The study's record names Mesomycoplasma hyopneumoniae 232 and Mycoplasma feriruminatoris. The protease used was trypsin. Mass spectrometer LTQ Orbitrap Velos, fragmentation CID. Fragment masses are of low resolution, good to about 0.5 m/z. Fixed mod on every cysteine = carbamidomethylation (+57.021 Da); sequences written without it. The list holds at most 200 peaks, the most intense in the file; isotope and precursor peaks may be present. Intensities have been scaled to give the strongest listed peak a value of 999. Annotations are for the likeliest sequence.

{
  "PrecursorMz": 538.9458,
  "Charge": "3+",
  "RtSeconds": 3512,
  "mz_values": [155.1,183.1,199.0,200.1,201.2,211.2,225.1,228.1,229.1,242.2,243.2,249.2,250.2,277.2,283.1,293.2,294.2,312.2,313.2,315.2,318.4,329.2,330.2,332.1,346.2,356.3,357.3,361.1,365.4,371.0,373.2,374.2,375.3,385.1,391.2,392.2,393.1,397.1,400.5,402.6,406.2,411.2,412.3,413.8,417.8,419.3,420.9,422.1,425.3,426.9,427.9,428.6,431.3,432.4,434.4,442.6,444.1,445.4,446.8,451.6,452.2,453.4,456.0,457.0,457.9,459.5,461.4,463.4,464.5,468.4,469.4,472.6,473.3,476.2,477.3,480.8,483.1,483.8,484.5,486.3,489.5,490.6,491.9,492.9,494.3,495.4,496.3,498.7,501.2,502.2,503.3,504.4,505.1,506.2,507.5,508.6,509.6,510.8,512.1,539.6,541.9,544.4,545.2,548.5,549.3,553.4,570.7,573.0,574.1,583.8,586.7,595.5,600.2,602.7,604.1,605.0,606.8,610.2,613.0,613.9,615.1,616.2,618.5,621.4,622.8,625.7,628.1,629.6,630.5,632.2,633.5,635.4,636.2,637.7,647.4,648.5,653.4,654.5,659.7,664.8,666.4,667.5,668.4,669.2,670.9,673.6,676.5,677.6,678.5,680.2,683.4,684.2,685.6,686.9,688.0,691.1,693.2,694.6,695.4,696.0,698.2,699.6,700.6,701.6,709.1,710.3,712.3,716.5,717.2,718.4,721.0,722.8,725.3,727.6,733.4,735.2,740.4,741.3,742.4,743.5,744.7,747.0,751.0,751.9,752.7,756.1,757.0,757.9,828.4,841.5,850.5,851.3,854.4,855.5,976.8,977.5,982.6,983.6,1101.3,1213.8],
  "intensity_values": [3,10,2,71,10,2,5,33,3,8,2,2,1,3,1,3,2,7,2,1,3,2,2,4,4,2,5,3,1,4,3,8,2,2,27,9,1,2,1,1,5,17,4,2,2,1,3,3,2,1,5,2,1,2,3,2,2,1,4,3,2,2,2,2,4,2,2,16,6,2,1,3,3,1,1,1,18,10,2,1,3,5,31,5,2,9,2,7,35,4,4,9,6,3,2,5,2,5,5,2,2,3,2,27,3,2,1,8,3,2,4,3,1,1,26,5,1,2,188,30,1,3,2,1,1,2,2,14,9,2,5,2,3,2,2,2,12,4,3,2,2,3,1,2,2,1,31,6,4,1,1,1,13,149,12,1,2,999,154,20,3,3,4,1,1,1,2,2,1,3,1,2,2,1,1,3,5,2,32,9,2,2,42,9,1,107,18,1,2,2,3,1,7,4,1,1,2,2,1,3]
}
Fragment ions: {"491.9": "y8(2+)", "548.5": "y9(2+)", "613.0": "y10(2+)", "694.6": "y11(2+)", "751.0": "y12(2+)", "501.2": "y12(3+)", "228.1": "b2", "391.2": "b3", "604.1": "y10-H2O(2+)", "200.1": "a2", "392.2": "b3+i"}
Call: NLYEIQNSEIVHR, confident, 99%
Chemical formula: C70H111N21O23 | Precursor error: -0.4 ppm | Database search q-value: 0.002 | Residues whose order the peaks leave open: Q6-R13